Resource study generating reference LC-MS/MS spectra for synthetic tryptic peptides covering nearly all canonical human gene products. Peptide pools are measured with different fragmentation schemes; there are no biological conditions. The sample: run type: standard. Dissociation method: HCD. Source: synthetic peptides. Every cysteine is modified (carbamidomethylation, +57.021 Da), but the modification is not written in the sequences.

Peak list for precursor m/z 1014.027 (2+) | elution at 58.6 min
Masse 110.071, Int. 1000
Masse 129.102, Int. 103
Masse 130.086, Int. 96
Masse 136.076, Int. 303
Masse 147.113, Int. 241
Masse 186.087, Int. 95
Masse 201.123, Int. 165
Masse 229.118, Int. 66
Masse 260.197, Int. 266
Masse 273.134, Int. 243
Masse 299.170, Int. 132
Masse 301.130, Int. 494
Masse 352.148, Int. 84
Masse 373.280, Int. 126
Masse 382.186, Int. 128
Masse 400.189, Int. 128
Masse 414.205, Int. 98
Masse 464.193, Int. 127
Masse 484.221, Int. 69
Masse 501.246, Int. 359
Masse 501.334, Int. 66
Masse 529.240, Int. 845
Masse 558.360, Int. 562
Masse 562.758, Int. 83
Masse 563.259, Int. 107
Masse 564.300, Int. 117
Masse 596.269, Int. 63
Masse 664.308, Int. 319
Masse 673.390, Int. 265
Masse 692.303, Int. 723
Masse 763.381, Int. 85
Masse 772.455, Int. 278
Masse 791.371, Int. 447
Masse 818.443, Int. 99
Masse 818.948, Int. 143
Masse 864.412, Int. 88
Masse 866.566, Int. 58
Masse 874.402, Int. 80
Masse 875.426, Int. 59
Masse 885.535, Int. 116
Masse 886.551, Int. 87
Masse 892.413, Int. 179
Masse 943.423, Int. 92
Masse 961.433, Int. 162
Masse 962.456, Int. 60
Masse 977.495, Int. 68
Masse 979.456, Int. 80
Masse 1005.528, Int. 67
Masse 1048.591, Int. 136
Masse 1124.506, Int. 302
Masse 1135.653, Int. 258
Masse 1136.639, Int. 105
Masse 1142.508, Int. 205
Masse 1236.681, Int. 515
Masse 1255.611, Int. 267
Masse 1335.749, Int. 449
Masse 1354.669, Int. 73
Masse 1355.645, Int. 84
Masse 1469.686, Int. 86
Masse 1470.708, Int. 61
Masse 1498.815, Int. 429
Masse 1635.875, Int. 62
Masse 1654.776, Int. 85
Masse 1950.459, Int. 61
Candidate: DLYHYVTSYIVDGQIIK - almost certain, 99%
Monoisotopic mass: 2026.0411 Da; Share of listed intensity explained: 87%; Bonds covered: 15 of 16
Fragment assignments:
Masse 110.071, Int. 1000 (Imm-H)
Masse 129.102, Int. 103 (y1-H2O)
Masse 130.086, Int. 96 (y1-NH3)
Masse 136.076, Int. 303 (Imm-Y)
Masse 147.113, Int. 241 (y1)
Masse 186.087, Int. 95 (GQ internal)
Masse 201.123, Int. 165 (a2)
Masse 229.118, Int. 66 (b2)
Masse 260.197, Int. 266 (y2)
Masse 273.134, Int. 243 (YH-CO internal)
Masse 299.170, Int. 132 (GQI internal)
Masse 301.130, Int. 494 (YH internal)
Masse 352.148, Int. 84 (TSY internal)
Masse 373.280, Int. 126 (y3)
Masse 382.186, Int. 128 (?)
Masse 400.189, Int. 128 (?)
Masse 414.205, Int. 98 (?)
Masse 464.193, Int. 127 (YHY internal)
Masse 484.221, Int. 69 (?)
Masse 501.246, Int. 359 (a4)
Masse 501.334, Int. 66 (y4)
Masse 529.240, Int. 845 (b4)
Masse 558.360, Int. 562 (y5)
Masse 562.758, Int. 83 (b9-H2O^2)
Masse 563.259, Int. 107 (YHYV internal)
Masse 564.300, Int. 117 (?)
Masse 596.269, Int. 63 (?)
Masse 664.308, Int. 319 (a5)
Masse 673.390, Int. 265 (y6)
Masse 692.303, Int. 723 (b5)
Masse 763.381, Int. 85 (a6)
Masse 772.455, Int. 278 (y7)
Masse 791.371, Int. 447 (b6)
Masse 818.443, Int. 99 (y14^2)
Masse 818.948, Int. 143 (y14^2+i)
Masse 864.412, Int. 88 (?)
Masse 866.566, Int. 58 (?)
Masse 874.402, Int. 80 (b7-H2O)
Masse 875.426, Int. 59 (b15-H2O^2)
Masse 885.535, Int. 116 (y8)
Masse 886.551, Int. 87 (?)
Masse 892.413, Int. 179 (b7)
Masse 943.423, Int. 92 (?)
Masse 961.433, Int. 162 (b8-H2O)
Masse 962.456, Int. 60 (?)
Masse 977.495, Int. 68 (?)
Masse 979.456, Int. 80 (b8)
Masse 1005.528, Int. 67 (prec-NH3^2)
Masse 1048.591, Int. 136 (y9)
Masse 1124.506, Int. 302 (b9-H2O)
Masse 1135.653, Int. 258 (?)
Masse 1136.639, Int. 105 (?)
Masse 1142.508, Int. 205 (b9)
Masse 1236.681, Int. 515 (y11)
Masse 1255.611, Int. 267 (b10)
Masse 1335.749, Int. 449 (y12)
Masse 1354.669, Int. 73 (b11)
Masse 1355.645, Int. 84 (?)
Masse 1469.686, Int. 86 (b12)
Masse 1470.708, Int. 61 (?)
Masse 1498.815, Int. 429 (y13)
Masse 1635.875, Int. 62 (y14)
Masse 1654.776, Int. 85 (b14)
Masse 1950.459, Int. 61 (?)